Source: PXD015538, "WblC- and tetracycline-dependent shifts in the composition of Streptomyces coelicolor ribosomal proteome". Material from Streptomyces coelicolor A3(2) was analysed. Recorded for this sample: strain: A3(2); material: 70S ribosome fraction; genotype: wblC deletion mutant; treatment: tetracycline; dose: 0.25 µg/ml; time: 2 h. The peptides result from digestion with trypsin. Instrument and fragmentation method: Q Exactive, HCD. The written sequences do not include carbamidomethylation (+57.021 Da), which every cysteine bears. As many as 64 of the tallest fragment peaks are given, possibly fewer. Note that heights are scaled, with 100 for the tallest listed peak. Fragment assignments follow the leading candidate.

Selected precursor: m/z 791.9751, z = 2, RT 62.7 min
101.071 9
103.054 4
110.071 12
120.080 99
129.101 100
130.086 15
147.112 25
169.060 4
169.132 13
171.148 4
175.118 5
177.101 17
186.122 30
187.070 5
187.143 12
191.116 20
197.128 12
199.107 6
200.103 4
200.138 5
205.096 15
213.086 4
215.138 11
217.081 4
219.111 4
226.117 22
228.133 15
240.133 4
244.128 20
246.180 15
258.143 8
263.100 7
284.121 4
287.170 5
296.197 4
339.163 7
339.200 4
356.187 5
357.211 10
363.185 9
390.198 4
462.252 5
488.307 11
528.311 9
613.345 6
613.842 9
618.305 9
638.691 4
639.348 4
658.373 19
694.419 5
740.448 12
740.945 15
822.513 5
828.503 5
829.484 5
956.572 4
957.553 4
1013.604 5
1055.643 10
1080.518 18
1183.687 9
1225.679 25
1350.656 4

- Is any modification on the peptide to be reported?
  None to report.

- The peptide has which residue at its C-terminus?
  Lysine (K)

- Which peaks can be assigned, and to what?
  147.11 y1 +K, 246.18 y2 +V, 488.31 y4 +LE, 956.57 y8, 1055.64 y9 +V, 1183.69 y10 +Q, 215.14 b2 +LT, 528.31 b5 +GKQ, 129.10 y1-H2O, 130.09 y1-NH3, 357.21 y3-H2O, 197.13 b2-H2O, 187.14 a2, 101.07 imm. Q

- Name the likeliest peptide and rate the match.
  {"LTGKQVQLNILEVK": 0.99}

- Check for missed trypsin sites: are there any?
  The count is 1, after K4.